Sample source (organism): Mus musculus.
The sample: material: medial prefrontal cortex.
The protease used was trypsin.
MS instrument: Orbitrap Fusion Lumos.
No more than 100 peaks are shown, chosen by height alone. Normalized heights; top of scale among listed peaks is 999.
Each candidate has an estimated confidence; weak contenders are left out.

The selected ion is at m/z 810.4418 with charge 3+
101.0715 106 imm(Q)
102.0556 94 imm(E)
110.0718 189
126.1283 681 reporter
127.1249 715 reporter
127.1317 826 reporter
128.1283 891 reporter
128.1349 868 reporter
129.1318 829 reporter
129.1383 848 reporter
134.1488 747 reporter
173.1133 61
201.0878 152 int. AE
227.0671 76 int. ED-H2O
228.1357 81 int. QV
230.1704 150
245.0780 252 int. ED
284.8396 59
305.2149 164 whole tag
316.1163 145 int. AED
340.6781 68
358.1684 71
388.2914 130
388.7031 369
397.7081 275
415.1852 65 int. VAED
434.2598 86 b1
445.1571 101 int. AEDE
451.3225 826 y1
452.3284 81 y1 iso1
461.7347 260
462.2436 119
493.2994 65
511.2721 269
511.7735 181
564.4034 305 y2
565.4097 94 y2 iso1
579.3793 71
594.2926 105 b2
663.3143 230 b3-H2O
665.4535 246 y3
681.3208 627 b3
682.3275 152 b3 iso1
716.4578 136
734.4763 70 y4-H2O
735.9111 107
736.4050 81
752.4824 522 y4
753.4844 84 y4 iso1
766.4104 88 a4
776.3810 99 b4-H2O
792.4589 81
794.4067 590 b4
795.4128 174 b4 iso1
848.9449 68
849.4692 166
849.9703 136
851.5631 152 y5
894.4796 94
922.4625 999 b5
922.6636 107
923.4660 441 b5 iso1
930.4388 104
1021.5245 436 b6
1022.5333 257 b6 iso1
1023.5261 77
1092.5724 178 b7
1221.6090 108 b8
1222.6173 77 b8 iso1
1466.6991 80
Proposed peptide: (tmtpro)-EC(cam)SLQVAEDELVSTLK(tmtpro)
Confidence: firm, 99%
Chemical formula: C92[13C]14H179N21[15N]4O36S; Monoisotopic mass: 2428.3016 Da; Mass error: +0.8 ppm; Share of listed intensity explained: 80%; Bonds covered: 13 of 15; Measured neutral mass: 2428.304 Da; Order taken from the database: D9-L11